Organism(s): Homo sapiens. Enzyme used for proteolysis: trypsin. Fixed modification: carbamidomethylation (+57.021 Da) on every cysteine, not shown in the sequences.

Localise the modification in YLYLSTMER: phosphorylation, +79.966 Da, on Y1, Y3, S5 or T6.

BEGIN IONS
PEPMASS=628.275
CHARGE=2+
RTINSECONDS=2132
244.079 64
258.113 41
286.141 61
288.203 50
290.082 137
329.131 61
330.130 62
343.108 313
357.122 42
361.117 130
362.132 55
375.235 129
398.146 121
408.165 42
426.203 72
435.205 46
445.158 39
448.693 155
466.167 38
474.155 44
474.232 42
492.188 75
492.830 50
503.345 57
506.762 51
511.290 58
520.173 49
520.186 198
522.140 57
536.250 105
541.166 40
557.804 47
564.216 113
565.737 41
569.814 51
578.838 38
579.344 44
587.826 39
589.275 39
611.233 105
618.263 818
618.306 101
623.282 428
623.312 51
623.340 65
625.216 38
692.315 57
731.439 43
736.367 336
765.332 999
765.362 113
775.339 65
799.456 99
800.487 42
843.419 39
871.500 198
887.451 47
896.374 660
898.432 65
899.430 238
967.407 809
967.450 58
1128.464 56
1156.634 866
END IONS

The answer is Y1, corresponding to Y[+79.9663]LYLSTMER. The ions b2 at 357.122, y8^2 at 506.762 and y7 at 899.430 fit Y1 and not Y3. Y1 accounts for y5 at 623.282, y6 at 736.367 and y7 at 899.430, which S5 cannot do. Y1, not T6, is consistent with y5 at 623.282, y6 at 736.367 and y7 at 899.430.

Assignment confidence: 0.99
Explained peaks: 329.131 [a2] | 357.122 [b2] | 435.205 [y3] | 492.188 [a3] | 506.762 [y8^2] | 520.186 [b3] | 536.250 [y4] | 623.282 [y5] | 736.367 [y6] | 899.430 [y7]